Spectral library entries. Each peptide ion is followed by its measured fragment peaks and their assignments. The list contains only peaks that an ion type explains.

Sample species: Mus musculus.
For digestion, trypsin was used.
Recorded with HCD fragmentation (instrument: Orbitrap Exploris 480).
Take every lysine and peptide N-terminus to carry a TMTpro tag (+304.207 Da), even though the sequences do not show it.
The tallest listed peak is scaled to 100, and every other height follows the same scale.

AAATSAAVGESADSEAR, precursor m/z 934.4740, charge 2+
#1 462.233	100.0 [y4]
#2 175.120	47.9 [y1]
#3 376.253	42.9 [b1]
#4 1492.693	41.2 [y16]
#5 246.157	39.0 [y2]
#6 848.484	33.2 [b7]
#7 447.291	30.5 [b2]
#8 735.330	27.0 [y7]
#9 518.328	25.8 [b3]
#10 921.391	24.8 [y9]
#11 1249.571	23.4 [y13]
#12 1350.619	22.8 [y14]
#13 1421.656	20.6 [y15]
#14 1091.500	18.9 [y11]
#15 619.377	18.6 [b4]
#16 864.370	18.2 [y8]
#17 305.215	16.7 [cleaved tag]
#18 777.445	15.4 [b6]
#19 1162.539	15.4 [y12]
#20 348.258	13.1 [a1]
#21 706.409	11.4 [b5]
#22 947.553	10.7 [b8]
#23 1020.462	9.6 [y10]
#24 1133.614	8.5 [b10]
How sure: high, 99%

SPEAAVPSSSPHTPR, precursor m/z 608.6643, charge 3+
#1 760.423	100.0 [b5]
#2 618.348	91.4 [b3]
#3 965.488	87.1 [y9]
#4 689.385	84.2 [b4]
#5 392.250	42.9 [b1]
#6 868.435	29.8 [y8]
#7 175.121	23.7 [y1]
#8 781.402	19.8 [y7]
#9 483.248	19.4 [y9++]
#10 732.428	18.5 [a5]
#11 305.217	14.8 [cleaved tag]
#12 859.492	13.9 [b6]
#13 157.099	13.8 [PS-CO internal]
#14 272.174	9.9 [y2]
#15 948.473	9.1 [y9-H2O isotope]
#16 947.476	9.0 [y9-H2O]
#17 661.389	8.4 [a4]
#18 590.352	7.8 [a3]
#19 255.645	7.6 [y4++]
#20 391.205	7.5 [y7++]
#21 185.094	6.6 [PS internal]
#22 295.166	5.3 [y5-H2O++]
How sure: high, 99%

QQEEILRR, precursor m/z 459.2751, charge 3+
#1 175.120	100.0 [y1]
#2 433.277	48.3 [b1]
#3 427.281	31.1 [y3-NH3]
#4 926.513	27.1 [y7-NH3]
#5 540.366	22.9 [y4-NH3]
#6 669.409	22.9 [y5-NH3]
#7 561.336	22.1 [b2]
#8 798.453	20.4 [y6-NH3]
#9 279.200	18.2 [y4++]
#10 305.217	18.2 [cleaved tag]
#11 343.722	16.5 [y5++]
#12 690.380	16.5 [b3]
#13 314.196	12.8 [y2-NH3]
#14 819.424	12.0 [b4]
#15 557.393	9.9 [y4]
#16 686.435	9.0 [y5]
#17 158.094	8.2 [y1-NH3]
#18 157.110	7.8 [y1-H2O]
#19 405.282	7.2 [a1]
#20 815.480	6.9 [y6]
#21 943.539	6.7 [y7]
How sure: high, 99%

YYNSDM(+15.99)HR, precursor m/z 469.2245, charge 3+
#1 136.077	100.0 [immonium Y]
#2 440.286	19.7 [a1]
#3 175.120	19.5 [y1]
#4 631.346	17.8 [b2]
#5 305.216	16.4 [cleaved tag]
#6 597.278	15.2 [y5-CH4SO]
#7 395.218	14.7 [y3-CH4SO]
#8 711.321	10.8 [y6-CH4SO]
#9 312.180	10.3 [y2]
#10 510.245	7.6 [y4-CH4SO]
#11 603.350	7.5 [a2]
#12 459.217	6.9 [y3]
#13 661.276	6.2 [y5]
#14 574.245	3.8 [y4]
#15 874.385	3.8 [y7-CH4SO]
#16 745.390	3.7 [b3]
#17 775.320	3.5 [y6]
#18 158.094	3.5 [y1-NH3]
#19 295.153	2.1 [y2-NH3]
#20 278.116	1.6 [YN internal]
#21 758.295	1.6 [y6-NH3]
How sure: high, 99%